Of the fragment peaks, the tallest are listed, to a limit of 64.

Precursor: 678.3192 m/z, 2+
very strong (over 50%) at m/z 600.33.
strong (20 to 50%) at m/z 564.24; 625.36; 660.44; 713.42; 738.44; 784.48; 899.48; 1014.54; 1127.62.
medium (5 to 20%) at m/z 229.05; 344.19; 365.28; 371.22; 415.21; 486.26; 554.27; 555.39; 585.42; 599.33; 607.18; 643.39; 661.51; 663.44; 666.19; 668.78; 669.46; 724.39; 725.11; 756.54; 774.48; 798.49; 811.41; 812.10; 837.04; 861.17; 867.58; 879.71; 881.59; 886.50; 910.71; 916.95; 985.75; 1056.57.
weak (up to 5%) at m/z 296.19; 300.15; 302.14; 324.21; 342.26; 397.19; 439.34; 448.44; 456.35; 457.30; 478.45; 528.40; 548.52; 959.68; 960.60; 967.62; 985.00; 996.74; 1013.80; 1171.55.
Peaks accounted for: 300.15 is y_2, 324.21 is b_3-18, 342.26 is b_3, 371.22 is y_3, 439.34 is b_4-18, 457.30 is b_4, 486.26 is y_4, 554.27 is b_5-18, 555.39 is b_5-18 isotope, 564.24 is y_10^2, 600.33 is y_5, 625.36 is b_6-18, 643.39 is b_6, 669.46 is precursor-18^2, 713.42 is y_6, 738.44 is b_7-18, 756.54 is b_7, 784.48 is y_7, 881.59 is y_8-18, 899.48 is y_8, 967.62 is b_9-18, 1014.54 is y_9, 1056.57 is b_10, 1127.62 is y_10, 1171.55 is b_11
Peptide: EVIDDAINDADR(+10.01)
Probability: 99%
Other possibilities: nothing close
Modifications: a heavy SILAC label on R12
Intensity explained: 62%
From protein: Acetyltransferase, GNAT family protein (NWMN_2033, A0A0H3K9N4)
Residues: 41-52
Protein's organism: Staphylococcus aureus
Observed mass: 1354.624 Da
Order not fixed by the main ion series: E1-V2

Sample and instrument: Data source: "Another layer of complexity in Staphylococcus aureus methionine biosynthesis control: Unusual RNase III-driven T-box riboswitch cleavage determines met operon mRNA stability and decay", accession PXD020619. Sampled organism(s): Staphylococcus aureus subsp. aureus str. Newman. Sample details: strain: Newman; material: cells; medium: chemically defined medium without methionine; treatment: methionine addition after methionine deprivation; dose: 10 mM methionine. Digestion of the proteins employed trypsin. Expect fragment mass errors of up to 0.5 m/z.